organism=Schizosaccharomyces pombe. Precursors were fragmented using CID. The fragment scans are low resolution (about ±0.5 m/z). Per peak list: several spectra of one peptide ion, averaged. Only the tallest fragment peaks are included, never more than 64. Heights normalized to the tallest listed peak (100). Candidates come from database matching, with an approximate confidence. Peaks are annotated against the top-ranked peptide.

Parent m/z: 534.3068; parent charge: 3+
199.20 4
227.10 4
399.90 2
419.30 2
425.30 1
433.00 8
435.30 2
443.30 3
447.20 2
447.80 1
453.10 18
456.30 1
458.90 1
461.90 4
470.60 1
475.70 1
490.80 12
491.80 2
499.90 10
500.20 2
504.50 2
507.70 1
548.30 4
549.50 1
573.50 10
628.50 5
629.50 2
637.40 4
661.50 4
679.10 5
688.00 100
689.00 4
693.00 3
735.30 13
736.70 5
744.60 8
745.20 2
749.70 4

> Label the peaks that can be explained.
435.30 y4, 548.30 y5, 661.50 y6, 399.90 y7^2, 443.30 y8^2, 499.90 y9^2, 573.50 y10^2, 637.40 y11^2, 688.00 y12^2, 744.60 y13^2, 227.10 b2, 453.10 y12-H2O^3, 735.30 y13-H2O^2, 199.20 a2, 490.80 y9-H2O^2 or y13-H2O^3

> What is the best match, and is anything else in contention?
ILTQFLSHLLNSSK, probability 99%

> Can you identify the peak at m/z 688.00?
The peak at m/z 688.00 is y12^2: the last 12 residues (TQFLSHLLNSSK), charge 2+.

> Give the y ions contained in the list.
y4, y5, y6, y7, y8, y9, y10, y11, y12 and y13.

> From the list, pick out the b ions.
b2.